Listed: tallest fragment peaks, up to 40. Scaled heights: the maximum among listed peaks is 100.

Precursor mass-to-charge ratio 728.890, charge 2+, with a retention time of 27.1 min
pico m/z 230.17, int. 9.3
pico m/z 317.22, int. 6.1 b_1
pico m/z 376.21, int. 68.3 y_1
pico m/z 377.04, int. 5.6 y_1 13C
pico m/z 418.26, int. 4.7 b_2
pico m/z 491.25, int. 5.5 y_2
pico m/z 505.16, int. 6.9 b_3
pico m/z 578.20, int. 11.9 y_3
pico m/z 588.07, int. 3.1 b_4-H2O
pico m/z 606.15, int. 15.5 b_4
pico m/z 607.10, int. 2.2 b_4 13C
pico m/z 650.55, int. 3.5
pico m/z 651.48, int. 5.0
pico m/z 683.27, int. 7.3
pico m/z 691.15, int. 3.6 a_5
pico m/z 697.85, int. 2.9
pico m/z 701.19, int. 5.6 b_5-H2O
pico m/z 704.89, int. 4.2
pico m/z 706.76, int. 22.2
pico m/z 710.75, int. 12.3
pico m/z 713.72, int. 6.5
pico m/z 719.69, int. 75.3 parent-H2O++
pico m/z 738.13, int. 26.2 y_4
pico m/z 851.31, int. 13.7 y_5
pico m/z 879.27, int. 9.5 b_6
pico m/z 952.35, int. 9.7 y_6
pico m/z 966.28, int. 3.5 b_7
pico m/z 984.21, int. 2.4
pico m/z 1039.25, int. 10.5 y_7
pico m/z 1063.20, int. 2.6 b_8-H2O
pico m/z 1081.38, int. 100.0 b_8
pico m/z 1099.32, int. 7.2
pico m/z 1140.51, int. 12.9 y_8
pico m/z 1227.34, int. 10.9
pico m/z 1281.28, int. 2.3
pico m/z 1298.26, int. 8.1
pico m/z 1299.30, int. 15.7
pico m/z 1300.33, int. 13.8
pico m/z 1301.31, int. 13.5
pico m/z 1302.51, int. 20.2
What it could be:
* [+229.1629]-STSTIC[+57.0215]SDK[+229.1629], probability 0.99
Elemental formula: C54[13C]8H107N13[15N]2O22S; Theoretical neutral mass: 1455.7645 Da; Share of listed intensity explained: 71%; Neutral mass: 1455.765 Da

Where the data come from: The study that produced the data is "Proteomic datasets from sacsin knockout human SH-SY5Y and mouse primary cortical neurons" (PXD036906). Sample origin: Mus musculus. The digesting enzyme was trypsin. MS/MS fragmentation: CID. Expect fragment mass errors of up to 0.5 m/z.